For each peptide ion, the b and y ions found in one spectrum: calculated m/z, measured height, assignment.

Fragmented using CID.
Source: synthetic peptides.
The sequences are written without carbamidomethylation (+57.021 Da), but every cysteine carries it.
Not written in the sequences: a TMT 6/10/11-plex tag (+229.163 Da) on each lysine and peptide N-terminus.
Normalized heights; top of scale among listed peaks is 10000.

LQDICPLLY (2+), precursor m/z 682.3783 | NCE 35
(295.165;1482) "y2+"
(343.254;370) "b1+"
(505.302;4444) "y4+"
(665.333;4444) "y5+"
(699.424;3334) "b4+"
(859.455;10000) "b5+"
(1069.591;6297) "b7+"
(1182.675;370) "b8+"

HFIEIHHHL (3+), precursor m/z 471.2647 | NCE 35
(257.652;1169) "b2++"
(269.161;3377) "y2+"
(272.143;2727) "y4++"
(314.194;2338) "b3++"
(328.685;5973) "y5++"
(367.229;2727) "b1+"
(378.716;8700) "b4++"
(393.206;2078) "y6++"
(406.220;4027) "y3+"
(435.258;2727) "b5++"
(449.748;1948) "y7++"
(503.787;4417) "b6++"
(514.298;6103) "b2+"
(523.283;1428) "y8++"
(543.279;3897) "y4+"
(572.317;10000) "b7++"
(627.382;3767) "b3+"
(640.846;8960) "b8++"
(656.363;2857) "y5+"
(756.424;5843) "b4+"
(785.405;4417) "y6+"
(869.508;2208) "b5+"
(898.489;390) "y7+"
(1006.567;1039) "b6+"
(1143.626;260) "b7+"

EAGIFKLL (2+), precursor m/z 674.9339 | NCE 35
(359.213;3301) "b1+"
(430.250;2000) "b2+"
(460.313;100) "y6++"
(487.271;2500) "b3+"
(495.831;100) "y7++"
(552.845;10000) "b6++"
(600.355;3601) "b4+"
(602.444;1700) "y3+"
(609.387;9102) "b7++"
(747.424;1500) "b5+"
(749.512;3501) "y4+"
(862.596;800) "y5+"
(919.618;3000) "y6+"
(990.655;3799) "y7+"

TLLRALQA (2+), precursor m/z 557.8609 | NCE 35
(218.114;400) "y2+"
(331.198;900) "y3+"
(357.247;2200) "b4++"
(392.766;1000) "b5++"
(444.302;2300) "b2+"
(449.308;2100) "b6++"
(513.337;10000) "b7++"
(671.420;1500) "y6+"
(713.487;2600) "b4+"
(784.524;2200) "b5+"
(897.608;700) "b6+"

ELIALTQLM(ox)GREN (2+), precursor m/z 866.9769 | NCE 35
(359.213;2856) "b1+"
(472.297;4285) "b2+"
(585.381;5713) "b3+"
(656.418;5713) "b4+"
(687.874;2856) "y12++"
(735.345;2856) "y6+"
(736.429;10000) "b11++"
(769.502;10000) "b5+"
(800.950;7144) "b12++"
(964.452;2856) "y8+"
(998.608;2856) "b7+"
(1077.536;1428) "y9+"
(1111.692;2856) "b8+"
(1148.573;4285) "y10+"
(1374.741;1428) "y12+"

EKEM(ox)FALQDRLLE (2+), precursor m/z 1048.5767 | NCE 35
(530.330;10000) "y4+"
(845.513;3333) "b3+"
(886.499;3333) "y7+"
(975.050;6665) "b12++"
(1566.824;3333) "b9+"

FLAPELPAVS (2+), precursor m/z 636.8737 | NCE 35
(373.208;5501) "y4+"
(377.239;1000) "b1+"
(486.292;500) "y5+"
(490.323;8004) "b2+"
(561.360;1500) "b3+"
(615.335;3501) "y6+"
(712.388;1000) "y7+"
(787.455;500) "b5+"
(900.539;10000) "b6+"
(1068.629;1500) "b8+"